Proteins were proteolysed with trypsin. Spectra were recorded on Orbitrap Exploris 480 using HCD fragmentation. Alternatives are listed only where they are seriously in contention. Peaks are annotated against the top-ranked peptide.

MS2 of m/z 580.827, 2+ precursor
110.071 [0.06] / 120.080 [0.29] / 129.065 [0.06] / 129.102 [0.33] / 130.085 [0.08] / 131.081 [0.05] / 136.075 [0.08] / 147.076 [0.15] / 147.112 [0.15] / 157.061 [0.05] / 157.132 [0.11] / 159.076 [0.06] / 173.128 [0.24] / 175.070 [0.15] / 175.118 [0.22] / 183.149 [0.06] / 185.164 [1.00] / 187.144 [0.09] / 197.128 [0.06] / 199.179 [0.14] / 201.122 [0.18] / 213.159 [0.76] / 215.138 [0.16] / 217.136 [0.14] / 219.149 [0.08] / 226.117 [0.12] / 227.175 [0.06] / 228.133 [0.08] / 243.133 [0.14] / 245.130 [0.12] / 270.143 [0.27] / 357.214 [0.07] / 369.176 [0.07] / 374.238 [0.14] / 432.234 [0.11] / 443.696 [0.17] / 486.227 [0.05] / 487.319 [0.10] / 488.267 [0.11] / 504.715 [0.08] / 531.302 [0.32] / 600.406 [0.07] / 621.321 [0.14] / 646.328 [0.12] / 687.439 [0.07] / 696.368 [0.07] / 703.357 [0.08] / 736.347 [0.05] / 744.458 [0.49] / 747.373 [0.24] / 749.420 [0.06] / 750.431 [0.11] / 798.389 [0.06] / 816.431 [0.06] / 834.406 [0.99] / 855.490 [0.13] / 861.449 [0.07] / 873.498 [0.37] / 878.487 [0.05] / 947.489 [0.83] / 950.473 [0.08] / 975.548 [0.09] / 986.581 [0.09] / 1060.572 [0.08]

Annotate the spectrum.
147.112 [y1], 374.238 [y3], 487.319 [y4], 600.406 [y5], 687.439 [y6], 744.458 [y7], 873.498 [y8], 986.581 [y9], 175.070 [b2], 129.102 [y1-H2O], 130.085 [y1-NH3], 357.214 [y3-NH3], 855.490 [y8-H2O], 157.061 [b2-H2O], 270.143 [b3-H2O], 147.076 [a2]

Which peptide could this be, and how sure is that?
1. SSLEGSLLNIK: 99%

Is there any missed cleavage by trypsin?
No missed sites.